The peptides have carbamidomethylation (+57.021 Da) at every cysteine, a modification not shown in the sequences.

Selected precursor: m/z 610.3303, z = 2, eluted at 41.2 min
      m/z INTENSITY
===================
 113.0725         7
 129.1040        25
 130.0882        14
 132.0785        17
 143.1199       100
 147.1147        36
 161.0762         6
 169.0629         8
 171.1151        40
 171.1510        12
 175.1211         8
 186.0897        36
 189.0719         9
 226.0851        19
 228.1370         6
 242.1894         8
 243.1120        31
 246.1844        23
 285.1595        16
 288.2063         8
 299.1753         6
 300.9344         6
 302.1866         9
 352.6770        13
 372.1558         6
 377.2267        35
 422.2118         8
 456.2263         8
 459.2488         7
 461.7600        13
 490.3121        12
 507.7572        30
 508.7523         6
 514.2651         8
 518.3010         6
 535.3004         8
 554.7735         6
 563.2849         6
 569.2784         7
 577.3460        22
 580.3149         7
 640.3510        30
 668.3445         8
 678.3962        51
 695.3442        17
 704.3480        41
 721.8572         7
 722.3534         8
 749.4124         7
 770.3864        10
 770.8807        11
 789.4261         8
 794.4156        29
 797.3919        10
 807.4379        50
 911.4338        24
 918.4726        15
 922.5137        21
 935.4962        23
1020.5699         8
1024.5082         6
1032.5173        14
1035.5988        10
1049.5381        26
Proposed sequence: GLNQETSIMVK
Est. probability: 0.99
Modified residues: none | Molecular formula: C51H90N14O18S | Theoretical neutral mass: 1218.6278 Da | Share of listed intensity explained: 51% | Backbone bonds with an ion: 9 of 10 | Protein match: Asparagine--tRNA ligase (asnS, A0AAW9KA48) | Location: 63-73 | Observed mass: 1218.646 Da
Ions assigned: 147.1147 = y(1) | 246.1844 = y(2) | 377.2267 = y(3) | 490.3121 = y(4) | 577.3460 = y(5) | 678.3962 = y(6) | 807.4379 = y(7) | 935.4962 = y(8) | 1049.5381 = y(9) | 171.1151 = b(2) | 285.1595 = b(3) | 129.1040 = y(1)-H2O | 130.0882 = y(1)-NH3 | 789.4261 = y(7)-H2O | 918.4726 = y(8)-NH3 | 459.2488 = y(8)-H2O++ | 1032.5173 = y(9)-NH3 | 143.1199 = a(2) | 228.1370 = int(LN) | 243.1120 = int(NQ) | 372.1558 = int(NQE)
Probable second peptide in the scan: RPGEEVENLTPDIM[Oxidation]GR, charge 3, m/z 610.31; its peaks: 175.1211 = y(1) | 569.2784 = b(5) | 668.3445 = b(6) | 704.3480 = y(6) | 797.3919 = b(7) | 911.4338 = b(8)

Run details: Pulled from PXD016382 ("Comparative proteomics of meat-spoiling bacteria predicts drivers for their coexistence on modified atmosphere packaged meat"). Experimental condition: material: bacterial cells; medium: meat simulation medium; time: exponential growth phase. Enzymatic digestion was performed using trypsin. Spectra were recorded on Q Exactive HF-X using HCD fragmentation.